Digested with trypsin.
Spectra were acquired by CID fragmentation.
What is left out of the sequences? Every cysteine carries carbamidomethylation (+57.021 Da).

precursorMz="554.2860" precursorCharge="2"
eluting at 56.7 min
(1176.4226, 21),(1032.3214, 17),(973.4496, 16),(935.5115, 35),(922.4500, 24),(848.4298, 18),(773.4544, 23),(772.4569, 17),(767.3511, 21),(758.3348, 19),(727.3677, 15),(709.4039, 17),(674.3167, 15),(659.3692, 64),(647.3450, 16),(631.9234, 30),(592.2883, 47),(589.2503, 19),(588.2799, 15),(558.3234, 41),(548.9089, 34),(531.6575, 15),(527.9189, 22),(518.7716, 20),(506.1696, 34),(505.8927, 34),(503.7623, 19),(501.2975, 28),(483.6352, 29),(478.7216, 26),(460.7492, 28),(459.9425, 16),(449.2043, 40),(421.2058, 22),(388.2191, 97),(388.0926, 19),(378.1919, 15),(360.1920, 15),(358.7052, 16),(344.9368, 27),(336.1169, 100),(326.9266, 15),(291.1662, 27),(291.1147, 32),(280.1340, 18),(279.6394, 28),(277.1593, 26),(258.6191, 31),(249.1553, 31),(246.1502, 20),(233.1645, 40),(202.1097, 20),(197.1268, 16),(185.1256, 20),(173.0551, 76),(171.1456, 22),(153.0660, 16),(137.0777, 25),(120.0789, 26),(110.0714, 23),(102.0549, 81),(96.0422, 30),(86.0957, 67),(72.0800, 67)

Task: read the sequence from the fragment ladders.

Neutral mass 1106.557 Da (precursor m/z 554.2860, 2+).

The y ions, taken from the C-terminus, build up from water plus a proton (19.018):
y? 291.1662: +272.1484 = a stretch that the mass alone does not identify
y? 388.2191: +97.0529 = P
y? 501.2975: +113.0784 = L/I
y? 558.3234: +57.0259 = G
y? 659.3692: +101.0458 = T
y? 772.4569: +113.0877 = L/I
y? 935.5115: +163.0546 = Y
The last y ion falls 172.05 short of MH+, which corresponds to a mass that would fit D + G

With a proton (1.007) as the starting point, the b ladder from the N-terminus reads:
b? 173.0551: +172.0478 = a mass that would fit D + G
b? 336.1169: +163.0618 = Y
b? 449.2043: +113.0874 = L/I

Reading, N- to C-terminus: [172.0478]YLTGLP[272.1484] (unresolved stretches are given as masses). Each L may be isoleucine.

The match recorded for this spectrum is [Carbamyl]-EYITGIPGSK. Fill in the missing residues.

[Carbamyl]-E accounts for the 172.0478 gap (calc. 172.048).
GSK accounts for the 272.1484 gap (calc. 272.148).
Total: 1106.561 Da calculated, 1106.557 Da from the precursor.

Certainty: fairly high
Fragment ions:
| m/z | ion |
|---|---|
| 86.10 | imm(L/I) |
| 102.05 | imm(E) |
| 173.06 | b1 |
| 291.17 | y3 |
| 336.12 | b2 |
| 388.22 | y4 |
| 421.21 | a3 |
| 449.20 | b3 |
| 501.30 | y5 |
| 558.32 | y6 |
| 589.25 | b5-H2O |
| 659.37 | y7 |
| 772.46 | y8 |
| 935.51 | y9 |